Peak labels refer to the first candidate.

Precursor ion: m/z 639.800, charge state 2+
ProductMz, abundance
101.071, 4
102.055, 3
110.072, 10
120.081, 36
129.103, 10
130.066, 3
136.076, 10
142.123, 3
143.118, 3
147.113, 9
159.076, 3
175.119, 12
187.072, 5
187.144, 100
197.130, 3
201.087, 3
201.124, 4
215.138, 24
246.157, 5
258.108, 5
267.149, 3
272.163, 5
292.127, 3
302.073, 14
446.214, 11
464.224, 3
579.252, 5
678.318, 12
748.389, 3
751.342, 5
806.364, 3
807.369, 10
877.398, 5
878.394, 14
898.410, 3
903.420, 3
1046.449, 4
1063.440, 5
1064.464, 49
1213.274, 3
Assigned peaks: 175.119 (y1 +R), 246.157 (y2 +A), 464.224 (y3 +W[Dioxidation]), 579.252 (y4 +D), 678.318 (y5 +V), 807.369 (y6 +E), 878.394 (y7 +A), 1064.464 (y9 +GE), 215.138 (b2 +TL), 272.163 (b3 +G), 446.214 (y3-18), 1046.449 (y9-18), 197.130 (b2-18), 187.144 (a2), 159.076 (GE-28 internal), 187.072 (GE internal), 201.087 (EA internal), 258.108 (GEA internal), 102.055 (E immonium)
Interpretation: TLGEAEVDW[Dioxidation]AR, probability 90%
Mods: dioxidation on W9
Calculated mass: 1277.5888 Da
Share of listed intensity explained: 66%
Backbone bonds with an ion: 9 of 10
Residues whose order the peaks leave open: T1-L2

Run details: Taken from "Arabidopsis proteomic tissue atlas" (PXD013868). The origin of the sample is Arabidopsis thaliana. Sample details: strain: Columbia-0; genotype: wild type. enzyme=trypsin. The fragmentation method was HCD, and the measurements were made on Q Exactive HF.